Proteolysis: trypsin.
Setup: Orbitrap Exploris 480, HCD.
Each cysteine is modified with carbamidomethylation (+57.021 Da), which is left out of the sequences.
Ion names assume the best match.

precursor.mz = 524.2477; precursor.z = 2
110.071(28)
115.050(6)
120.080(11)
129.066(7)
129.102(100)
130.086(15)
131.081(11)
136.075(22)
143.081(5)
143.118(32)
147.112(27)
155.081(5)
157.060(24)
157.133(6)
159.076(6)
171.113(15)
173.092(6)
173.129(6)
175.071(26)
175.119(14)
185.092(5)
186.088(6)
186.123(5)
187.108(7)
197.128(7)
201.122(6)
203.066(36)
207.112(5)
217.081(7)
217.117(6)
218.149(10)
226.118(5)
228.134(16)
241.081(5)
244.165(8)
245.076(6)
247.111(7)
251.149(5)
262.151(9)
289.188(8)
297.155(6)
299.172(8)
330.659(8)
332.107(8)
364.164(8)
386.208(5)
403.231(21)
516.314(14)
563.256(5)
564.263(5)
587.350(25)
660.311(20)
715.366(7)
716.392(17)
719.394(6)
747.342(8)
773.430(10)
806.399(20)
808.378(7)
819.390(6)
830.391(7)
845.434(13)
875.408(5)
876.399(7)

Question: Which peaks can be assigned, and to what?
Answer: 147.112 (y1); 218.149 (y2); 289.188 (y3); 403.231 (y4); 516.314 (y5); 587.350 (y6); 716.392 (y7); 845.434 (y8); 203.066 (b2); 332.107 (b3); 129.102 (y1-H2O); 130.086 (y1-NH3); 201.122 (y2-NH3); 175.071 (a2); 299.172 (int AIN)

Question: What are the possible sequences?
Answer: SDEEAINAAK (confidence 0.90)

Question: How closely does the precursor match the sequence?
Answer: Computed m/z 524.2513, giving -6.8 ppm error.